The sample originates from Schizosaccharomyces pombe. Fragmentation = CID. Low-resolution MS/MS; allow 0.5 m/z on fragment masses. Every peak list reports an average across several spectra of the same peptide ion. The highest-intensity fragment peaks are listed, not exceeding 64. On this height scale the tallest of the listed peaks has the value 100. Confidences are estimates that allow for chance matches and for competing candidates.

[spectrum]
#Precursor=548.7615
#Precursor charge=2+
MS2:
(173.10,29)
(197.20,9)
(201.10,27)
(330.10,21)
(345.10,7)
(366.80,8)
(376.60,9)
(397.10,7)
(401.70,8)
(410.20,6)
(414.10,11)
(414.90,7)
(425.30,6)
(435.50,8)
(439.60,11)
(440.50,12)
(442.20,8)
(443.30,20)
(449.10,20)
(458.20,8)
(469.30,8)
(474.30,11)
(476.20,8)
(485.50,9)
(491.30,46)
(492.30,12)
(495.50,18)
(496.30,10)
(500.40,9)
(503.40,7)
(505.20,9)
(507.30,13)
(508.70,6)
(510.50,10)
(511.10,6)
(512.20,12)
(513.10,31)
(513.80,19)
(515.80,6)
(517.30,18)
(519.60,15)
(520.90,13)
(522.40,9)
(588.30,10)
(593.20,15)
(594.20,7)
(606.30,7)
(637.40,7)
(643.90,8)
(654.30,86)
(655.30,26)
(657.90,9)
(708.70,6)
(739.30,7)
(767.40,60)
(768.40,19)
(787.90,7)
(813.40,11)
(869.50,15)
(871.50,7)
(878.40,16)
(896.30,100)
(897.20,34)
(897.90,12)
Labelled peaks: 491.30: y4; 654.30: y5; 767.40: y6; 896.30: y7; 201.10: b2; 330.10: b3; 443.30: b4; 606.30: b5; 878.40: y7-H2O; 425.30: b4-H2O; 588.30: b5-H2O; 173.10: a2; 492.30: y4 iso1; 655.30: y5 iso1; 768.40: y6 iso1; 897.20: y7 iso1
Interpretation: SLELYDNDK, 99%
Modified residues: none | Monoisotopic mass: 1095.5084 Da | Backbone bonds with an ion: 4 of 8 | Taxon: Schizosaccharomyces pombe | Residues whose order the peaks leave open: S1-L2, D6-K9